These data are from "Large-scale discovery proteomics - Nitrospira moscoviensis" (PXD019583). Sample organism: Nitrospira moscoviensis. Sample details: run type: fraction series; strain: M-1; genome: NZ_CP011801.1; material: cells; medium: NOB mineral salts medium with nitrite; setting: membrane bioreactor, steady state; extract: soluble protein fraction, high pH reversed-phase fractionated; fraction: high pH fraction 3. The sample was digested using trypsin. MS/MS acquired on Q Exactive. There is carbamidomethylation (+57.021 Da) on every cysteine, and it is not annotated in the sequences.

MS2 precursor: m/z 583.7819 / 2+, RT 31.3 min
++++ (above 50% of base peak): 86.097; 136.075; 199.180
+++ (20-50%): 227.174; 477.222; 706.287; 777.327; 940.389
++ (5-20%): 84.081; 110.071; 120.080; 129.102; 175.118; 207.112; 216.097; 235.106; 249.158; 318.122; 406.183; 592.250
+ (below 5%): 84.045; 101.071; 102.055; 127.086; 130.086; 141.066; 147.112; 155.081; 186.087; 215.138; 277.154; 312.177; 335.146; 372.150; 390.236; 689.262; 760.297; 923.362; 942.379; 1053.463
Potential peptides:
- LLYANDAACR (99%)
PTMs: only the fixed ones; Precursor mass error: -4.9 ppm; Intensity explained: 85%; Cleavages seen: 9 of 9; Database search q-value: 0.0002; Source protein: histidine kinase (NITMOv2_0513, A0A0K2G7X2); Species: Nitrospira moscoviensis; Neutral mass: 1165.549 Da; Residues whose order the peaks leave open: none
Peak annotations:
y1 175.118
y2 335.146
y3 406.183
y4 477.222
y5 592.250
y6 706.287
y7 777.327
y8 940.389
y9 1053.463
b2 227.174
b3 390.236
y2-17 318.122
y6-17 689.262
y7-17 760.297
y8-17 923.362
a2 199.180
AN internal 186.087
YA-28 internal 207.112
YA internal 235.106
LY-28 internal 249.158
LY internal 277.154
ANDA internal 372.150
immonium L/I 86.097
immonium Y 136.075